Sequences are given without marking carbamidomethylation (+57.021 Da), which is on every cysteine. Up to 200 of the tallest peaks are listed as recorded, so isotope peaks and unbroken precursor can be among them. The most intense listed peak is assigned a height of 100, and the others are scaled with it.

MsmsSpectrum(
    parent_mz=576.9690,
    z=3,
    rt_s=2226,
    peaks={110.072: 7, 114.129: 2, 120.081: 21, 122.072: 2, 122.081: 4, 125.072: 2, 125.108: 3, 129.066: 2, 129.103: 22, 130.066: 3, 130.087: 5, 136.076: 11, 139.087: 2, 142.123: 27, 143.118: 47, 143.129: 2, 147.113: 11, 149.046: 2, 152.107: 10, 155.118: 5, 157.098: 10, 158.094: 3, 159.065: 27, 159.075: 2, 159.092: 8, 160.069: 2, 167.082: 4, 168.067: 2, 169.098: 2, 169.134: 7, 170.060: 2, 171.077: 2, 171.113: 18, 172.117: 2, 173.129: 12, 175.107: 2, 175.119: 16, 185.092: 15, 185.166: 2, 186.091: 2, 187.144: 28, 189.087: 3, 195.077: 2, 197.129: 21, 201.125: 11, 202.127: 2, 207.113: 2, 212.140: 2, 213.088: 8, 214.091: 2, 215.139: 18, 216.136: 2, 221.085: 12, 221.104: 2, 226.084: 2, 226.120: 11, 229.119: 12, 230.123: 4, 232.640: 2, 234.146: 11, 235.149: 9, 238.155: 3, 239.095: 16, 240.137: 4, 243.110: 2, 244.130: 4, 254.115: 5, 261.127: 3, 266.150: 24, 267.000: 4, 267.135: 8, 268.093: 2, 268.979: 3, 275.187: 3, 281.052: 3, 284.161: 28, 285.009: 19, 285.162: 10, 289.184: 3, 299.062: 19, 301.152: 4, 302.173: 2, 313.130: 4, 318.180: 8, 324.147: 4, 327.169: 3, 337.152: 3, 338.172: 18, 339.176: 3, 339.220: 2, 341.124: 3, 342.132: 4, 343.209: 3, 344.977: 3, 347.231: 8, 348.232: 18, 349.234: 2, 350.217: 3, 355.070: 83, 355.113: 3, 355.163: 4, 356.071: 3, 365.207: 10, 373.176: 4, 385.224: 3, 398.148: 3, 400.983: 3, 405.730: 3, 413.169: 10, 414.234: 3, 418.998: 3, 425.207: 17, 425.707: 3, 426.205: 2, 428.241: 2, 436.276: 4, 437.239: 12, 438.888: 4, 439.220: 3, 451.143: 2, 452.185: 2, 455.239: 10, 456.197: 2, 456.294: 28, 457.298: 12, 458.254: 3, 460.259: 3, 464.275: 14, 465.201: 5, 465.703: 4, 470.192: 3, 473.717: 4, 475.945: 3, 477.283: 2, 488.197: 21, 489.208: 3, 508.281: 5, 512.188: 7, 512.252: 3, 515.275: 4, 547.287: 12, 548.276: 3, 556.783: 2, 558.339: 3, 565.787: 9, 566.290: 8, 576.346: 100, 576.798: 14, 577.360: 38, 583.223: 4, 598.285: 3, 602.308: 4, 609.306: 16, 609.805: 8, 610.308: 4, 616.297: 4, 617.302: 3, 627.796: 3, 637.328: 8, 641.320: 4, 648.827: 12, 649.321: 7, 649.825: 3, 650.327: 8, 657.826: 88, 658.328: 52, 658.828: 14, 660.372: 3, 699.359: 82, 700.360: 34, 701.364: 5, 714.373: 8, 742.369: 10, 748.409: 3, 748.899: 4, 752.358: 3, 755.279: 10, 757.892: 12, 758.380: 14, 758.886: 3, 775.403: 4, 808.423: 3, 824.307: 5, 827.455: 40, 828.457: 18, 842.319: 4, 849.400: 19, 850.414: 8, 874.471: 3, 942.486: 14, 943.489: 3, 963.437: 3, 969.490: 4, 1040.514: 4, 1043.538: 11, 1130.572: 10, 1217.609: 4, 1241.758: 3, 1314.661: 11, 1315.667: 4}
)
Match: LTSLPSSTDKPSGPWR 0.99
Theoretical neutral mass: 1727.8842 Da
Bond coverage: 14 of 15
Protein's organism: Homo sapiens
Measured neutral mass: 1727.885 Da
Residues the ladder does not order: P14-W15
What each peak is:
y1-17: 158.09
W immonium: 159.09
y1: 175.12
a2: 187.14
b2-18: 197.13
b2: 215.14
b3-18: 284.16
b3-18 M+1: 285.16
b3: 302.17
int(PSST): 373.18
y7(2+): 414.23
y3: 458.25
y4: 515.28
y10-18(2+): 556.78
y10(2+): 565.79
y10(2+) M+1: 566.29
y5: 602.31
y11(2+): 609.31
y11(2+) M+1: 609.81
y11(2+) M+2: 610.31
int(PSSTDK): 616.30
int(PSSTDK) M+1: 617.30
y12-18(2+): 648.83
y12-17(2+): 649.32
y12-17(2+) M+1: 649.83
y12(2+): 657.83
y12(2+) M+1: 658.33
y12(2+) M+2: 658.83
y6: 699.36
y6 M+1: 700.36
y6 M+2: 701.36
y13(2+): 714.37
y14(2+): 757.89
y15(2+): 808.42
y7: 827.46
y7 M+1: 828.46
y8: 942.49
y8 M+1: 943.49
y9: 1043.54
y10: 1130.57
y11: 1217.61
y12: 1314.66
y12 M+1: 1315.67

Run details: Sample species: Homo sapiens. Note that fragmentation was by HCD.